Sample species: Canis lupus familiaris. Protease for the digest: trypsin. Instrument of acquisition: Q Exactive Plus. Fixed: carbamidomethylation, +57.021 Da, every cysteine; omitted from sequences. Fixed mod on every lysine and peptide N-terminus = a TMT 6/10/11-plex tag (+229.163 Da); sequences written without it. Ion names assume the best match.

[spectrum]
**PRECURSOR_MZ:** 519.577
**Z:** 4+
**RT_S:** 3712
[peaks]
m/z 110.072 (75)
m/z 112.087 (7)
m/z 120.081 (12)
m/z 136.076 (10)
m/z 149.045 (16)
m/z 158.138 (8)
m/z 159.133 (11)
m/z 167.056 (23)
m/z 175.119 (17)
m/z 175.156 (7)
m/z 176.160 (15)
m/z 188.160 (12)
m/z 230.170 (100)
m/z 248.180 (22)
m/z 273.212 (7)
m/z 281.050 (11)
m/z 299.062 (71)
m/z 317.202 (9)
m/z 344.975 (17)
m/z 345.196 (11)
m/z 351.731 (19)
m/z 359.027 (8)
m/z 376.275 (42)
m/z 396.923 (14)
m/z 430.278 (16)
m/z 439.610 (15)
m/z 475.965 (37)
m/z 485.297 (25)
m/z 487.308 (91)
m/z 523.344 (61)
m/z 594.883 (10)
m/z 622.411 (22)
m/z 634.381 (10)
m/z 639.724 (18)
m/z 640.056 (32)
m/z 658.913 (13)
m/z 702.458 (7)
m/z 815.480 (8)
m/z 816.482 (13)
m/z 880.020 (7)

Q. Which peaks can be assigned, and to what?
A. y1 at 376.275, y2 at 523.344, y3 at 622.411, b2 at 702.458, b2(2+) at 351.731, b4(2+) at 594.883, b4(3+) at 396.923, b5(2+) at 658.913, b5(3+) at 439.610, b6(3+) at 485.297, Imm-H at 110.072, Imm-F at 120.081, intact tag at 230.170

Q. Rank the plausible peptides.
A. KDKEQHVFK (99%)

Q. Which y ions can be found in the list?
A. y1, y2 and y3.

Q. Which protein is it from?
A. Complement factor B (CFB, A0A8C0RS56), residues 476 to 484.

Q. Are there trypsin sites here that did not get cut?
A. Uncut after K1 and K3; total 2.